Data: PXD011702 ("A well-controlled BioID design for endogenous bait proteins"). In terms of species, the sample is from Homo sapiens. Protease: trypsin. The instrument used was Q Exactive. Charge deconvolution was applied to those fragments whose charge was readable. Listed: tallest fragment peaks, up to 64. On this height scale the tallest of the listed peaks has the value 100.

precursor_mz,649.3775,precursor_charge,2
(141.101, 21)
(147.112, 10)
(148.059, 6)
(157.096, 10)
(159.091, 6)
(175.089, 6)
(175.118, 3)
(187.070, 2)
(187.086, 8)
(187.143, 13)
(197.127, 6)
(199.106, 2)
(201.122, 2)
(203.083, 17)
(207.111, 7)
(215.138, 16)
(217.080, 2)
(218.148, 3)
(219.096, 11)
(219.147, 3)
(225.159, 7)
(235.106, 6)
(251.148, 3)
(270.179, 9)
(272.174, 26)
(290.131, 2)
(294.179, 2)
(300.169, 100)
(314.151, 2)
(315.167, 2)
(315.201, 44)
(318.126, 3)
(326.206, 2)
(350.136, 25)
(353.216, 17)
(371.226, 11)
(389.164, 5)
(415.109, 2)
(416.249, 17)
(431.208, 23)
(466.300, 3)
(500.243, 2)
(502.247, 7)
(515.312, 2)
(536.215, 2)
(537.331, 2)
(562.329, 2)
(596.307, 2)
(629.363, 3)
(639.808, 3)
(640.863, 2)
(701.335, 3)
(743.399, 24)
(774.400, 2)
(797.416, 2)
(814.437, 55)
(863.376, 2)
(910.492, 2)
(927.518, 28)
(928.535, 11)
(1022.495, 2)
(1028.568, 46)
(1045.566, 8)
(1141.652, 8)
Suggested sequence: GVLTLANNVTPAK (99%)
Modified residues: none; Chemical formula: C57H100N16O18; Theoretical neutral mass: 1296.7402 Da; Precursor mass error: +0.2 ppm; Matched intensity: 50%; Protein's organism: Homo sapiens; Precursor neutral mass: 1296.740 Da; Specificity: one end was not made by the enzyme
Peaks accounted for: y1 147.112 | b2 157.096 | int. LT-CO 187.143 | int. LT-H2O 197.127 | int. TP 199.106 | y2-NH3 201.122 | int. LT 215.138 | y2 218.148 | b3 270.179 | y3 315.201 | b4-H2O 353.216 | b4 371.226 | y4 416.249 | b5-H2O 466.300 | y5 515.312 | b6-H2O 537.331 | y11-H2O^2+ 562.329 | y6 629.363 | prec-NH3^2+ 640.863 | y7 743.399 | y8-NH3 797.416 | y8 814.437 | y9-NH3 910.492 | y9 927.518 | y10 1028.568 | y11 1141.652